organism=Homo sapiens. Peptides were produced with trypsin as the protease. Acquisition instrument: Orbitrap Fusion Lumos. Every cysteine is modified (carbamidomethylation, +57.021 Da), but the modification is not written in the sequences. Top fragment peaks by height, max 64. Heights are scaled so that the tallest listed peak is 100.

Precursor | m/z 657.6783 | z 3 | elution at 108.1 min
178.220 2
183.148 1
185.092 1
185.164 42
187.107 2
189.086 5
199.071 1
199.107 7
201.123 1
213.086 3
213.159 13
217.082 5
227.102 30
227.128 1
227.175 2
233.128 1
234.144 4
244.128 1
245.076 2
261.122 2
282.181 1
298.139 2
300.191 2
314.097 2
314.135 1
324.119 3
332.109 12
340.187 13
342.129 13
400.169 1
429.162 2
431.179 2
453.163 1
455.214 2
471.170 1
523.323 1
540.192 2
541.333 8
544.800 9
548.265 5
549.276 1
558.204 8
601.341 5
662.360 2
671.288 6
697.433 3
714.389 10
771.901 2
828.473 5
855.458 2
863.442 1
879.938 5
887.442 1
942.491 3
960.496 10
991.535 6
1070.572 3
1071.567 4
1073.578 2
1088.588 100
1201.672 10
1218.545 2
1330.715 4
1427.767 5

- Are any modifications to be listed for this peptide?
  No, there is none to report.

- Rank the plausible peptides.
  - IVSEDPELPYMRPPLSK	0.99

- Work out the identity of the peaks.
  m/z 234.14: y2
m/z 541.33: y5
m/z 697.43: y6
m/z 828.47: y7
m/z 991.54: y8
m/z 1088.59: y9
m/z 544.80: y9++
m/z 1201.67: y10
m/z 601.34: y10++
m/z 1330.72: y11
m/z 1427.77: y12
m/z 714.39: y12++
m/z 771.90: y13++
m/z 879.94: y15++
m/z 213.16: b2
m/z 300.19: b3
m/z 523.32: y5-H2O
m/z 1070.57: y9-H2O
m/z 1071.57: y9-NH3
m/z 282.18: b3-H2O
m/z 185.16: a2
m/z 185.09: internal-DP-CO
m/z 187.11: internal-VS
m/z 189.09: internal-SE-CO
m/z 199.07: internal-SE-H2O
m/z 199.11: internal-PE-CO
m/z 201.12: internal-LS
m/z 213.09: internal-DP
m/z 217.08: internal-SE
m/z 227.10: internal-PE
m/z 233.13: internal-PY-CO
m/z 245.08: internal-ED
m/z 261.12: internal-PY
m/z 314.10: internal-SED-H2O
m/z 324.12: internal-EDP-H2O
m/z 332.11: internal-SED
m/z 340.19: internal-PEL
m/z 342.13: internal-EDP
m/z 429.16: internal-SEDP
m/z 431.18: internal-VSED
m/z 455.21: internal-DPEL
m/z 471.17: internal-EDPE
m/z 548.27: internal-PYMR

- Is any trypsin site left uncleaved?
  The peptide contains none.